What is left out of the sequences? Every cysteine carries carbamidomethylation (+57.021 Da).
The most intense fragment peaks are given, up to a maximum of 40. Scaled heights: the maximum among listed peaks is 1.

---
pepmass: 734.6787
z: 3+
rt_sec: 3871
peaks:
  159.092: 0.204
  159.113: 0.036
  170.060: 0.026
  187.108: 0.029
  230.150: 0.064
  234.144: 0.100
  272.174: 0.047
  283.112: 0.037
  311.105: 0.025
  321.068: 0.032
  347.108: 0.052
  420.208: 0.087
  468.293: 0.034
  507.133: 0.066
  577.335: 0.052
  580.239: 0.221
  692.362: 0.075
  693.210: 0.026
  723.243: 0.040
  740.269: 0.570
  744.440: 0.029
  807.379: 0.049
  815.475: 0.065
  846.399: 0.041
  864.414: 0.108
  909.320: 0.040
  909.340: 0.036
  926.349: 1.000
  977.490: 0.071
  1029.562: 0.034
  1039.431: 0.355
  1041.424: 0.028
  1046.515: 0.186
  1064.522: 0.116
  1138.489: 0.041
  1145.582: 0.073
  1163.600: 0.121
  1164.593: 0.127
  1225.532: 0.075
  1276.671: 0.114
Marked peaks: 159.092: immonium W, 159.113: int(SV-CO), 187.108: int(SV), 230.150: b2, 234.144: y2, 321.068: int(CC), 420.208: y4, 507.133: int(CCGE), 577.335: b5, 580.239: y5, 692.362: b6, 723.243: y6-NH3, 740.269: y6, 807.379: b7, 846.399: b8-H2O, 864.414: b8, 909.320: y7-NH3, 926.349: y7, 977.490: b9, 1039.431: y8, 1046.515: b10-H2O, 1064.522: b10, 1138.489: y9, 1145.582: b11-H2O, 1163.600: b11, 1164.593: b11 isotope, 1225.532: y10, 1276.671: b12
First choice: TKYALDN[+0.9840]GISVIWCCGESK
ID confidence: 99%
Modifications: deamidation on N7
Chemical formula: C95H148N24O32S2
Precursor error: +0.4 ppm
Bonds covered: 13 of 18
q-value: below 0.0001
Stretches of unproven order: T1-K2, Y3-L5, G16-E17, S18-K19

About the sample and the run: Sample species: Sordaria macrospora. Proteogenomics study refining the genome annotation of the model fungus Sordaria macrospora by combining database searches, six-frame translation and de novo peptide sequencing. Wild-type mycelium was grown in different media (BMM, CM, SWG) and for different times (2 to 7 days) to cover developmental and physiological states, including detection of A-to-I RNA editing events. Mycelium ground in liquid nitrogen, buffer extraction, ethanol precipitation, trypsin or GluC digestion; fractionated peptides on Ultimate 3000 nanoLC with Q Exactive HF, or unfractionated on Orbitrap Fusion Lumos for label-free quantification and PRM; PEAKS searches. The protein sample was treated with trypsin for digestion.